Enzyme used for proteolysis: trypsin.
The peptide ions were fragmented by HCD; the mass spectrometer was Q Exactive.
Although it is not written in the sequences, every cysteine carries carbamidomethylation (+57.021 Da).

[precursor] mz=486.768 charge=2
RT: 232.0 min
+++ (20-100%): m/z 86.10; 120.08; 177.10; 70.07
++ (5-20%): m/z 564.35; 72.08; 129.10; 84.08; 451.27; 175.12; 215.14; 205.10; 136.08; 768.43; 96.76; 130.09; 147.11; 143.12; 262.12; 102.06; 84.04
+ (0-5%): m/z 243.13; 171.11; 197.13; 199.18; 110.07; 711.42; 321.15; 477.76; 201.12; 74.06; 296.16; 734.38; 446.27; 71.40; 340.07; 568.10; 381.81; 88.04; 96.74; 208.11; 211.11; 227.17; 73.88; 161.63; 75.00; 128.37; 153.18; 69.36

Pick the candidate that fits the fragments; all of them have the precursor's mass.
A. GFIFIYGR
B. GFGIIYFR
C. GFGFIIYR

Option C: GFGFIIYR. Matched b and y ions: 3 for A, 5 for B and 7 for C.

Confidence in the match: 99%
Fragment assignments: y1 175.12, y3 451.27, y4 564.35, y5 711.42, y6 768.43, b2 205.10, b3 262.12, y2-NH3 321.15, a2 177.10, precursor-H2O(2+) 477.76, int(II-CO) 199.18, int(II) 227.17, imm(L/I) 86.10, imm(F) 120.08, imm(Y) 136.08